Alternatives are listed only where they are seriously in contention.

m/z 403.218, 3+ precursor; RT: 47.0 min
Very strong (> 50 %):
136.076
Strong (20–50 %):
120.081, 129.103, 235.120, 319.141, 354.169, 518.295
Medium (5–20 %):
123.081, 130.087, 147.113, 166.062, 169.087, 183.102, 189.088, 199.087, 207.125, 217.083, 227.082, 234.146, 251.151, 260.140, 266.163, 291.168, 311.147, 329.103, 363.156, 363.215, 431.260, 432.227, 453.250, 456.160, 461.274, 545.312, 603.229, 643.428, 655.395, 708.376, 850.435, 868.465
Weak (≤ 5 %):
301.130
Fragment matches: 319.141 y2 | 432.227 y3 | 545.312 y4 | 708.376 y5 | 235.120 b2 | 301.130 y2-H2O | 354.169 b3-H2O | 207.125 a2 | 363.215 internal PHK | 136.076 immonium Y
ID: HPHKYLLHY
Confidence: confident, 99%
Elemental formula: C59H82N16O12 | Monoisotopic mass: 1206.6298 Da | Intensity explained: 38% | Bond coverage: 5 of 8 | Order taken from the database: H1-P2, H3-K4, H8-Y9

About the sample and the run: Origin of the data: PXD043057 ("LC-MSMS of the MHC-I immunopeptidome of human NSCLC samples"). The specimen is from Homo sapiens. The peptides were not produced by a protease digestion step. These spectra were measured on orbitrap.